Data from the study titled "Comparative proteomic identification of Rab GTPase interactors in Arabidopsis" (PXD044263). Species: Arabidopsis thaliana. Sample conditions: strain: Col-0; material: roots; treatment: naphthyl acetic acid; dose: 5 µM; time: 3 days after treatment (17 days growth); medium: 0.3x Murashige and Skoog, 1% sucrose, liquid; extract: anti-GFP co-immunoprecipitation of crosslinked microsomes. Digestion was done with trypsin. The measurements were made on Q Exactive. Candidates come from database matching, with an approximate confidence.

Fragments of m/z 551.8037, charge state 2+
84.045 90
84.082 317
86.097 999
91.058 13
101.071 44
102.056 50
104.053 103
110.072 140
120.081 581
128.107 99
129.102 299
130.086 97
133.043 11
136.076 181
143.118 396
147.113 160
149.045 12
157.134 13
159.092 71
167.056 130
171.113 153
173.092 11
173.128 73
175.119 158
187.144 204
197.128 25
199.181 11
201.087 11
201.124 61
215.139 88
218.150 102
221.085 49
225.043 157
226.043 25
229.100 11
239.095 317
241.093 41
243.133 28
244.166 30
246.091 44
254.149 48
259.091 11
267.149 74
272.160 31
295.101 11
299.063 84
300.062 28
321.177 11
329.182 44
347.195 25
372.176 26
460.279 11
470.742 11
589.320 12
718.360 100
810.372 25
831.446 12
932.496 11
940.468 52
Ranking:
1. GLTLEEIEAK [confident, 99%]
Modifications: none
Formula: C48H83N11O18
Theoretical neutral mass: 1101.5918 Da
Error: +1.0 ppm
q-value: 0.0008
Assigned peaks:
ion	m/z
E-18 immonium	84.05
K-17 immonium	84.08
L/I immonium	86.10
E immonium	102.06
y1-18	129.10
y1-17	130.09
a2	143.12
y1	147.11
b2	171.11
y2-17	201.12
y2	218.15
a3	244.17
b3-18	254.15
b3	272.16
y3-18	329.18
y3	347.20
LEE internal	372.18
y4	460.28
y5	589.32
y6	718.36
y7	831.45
y8	932.50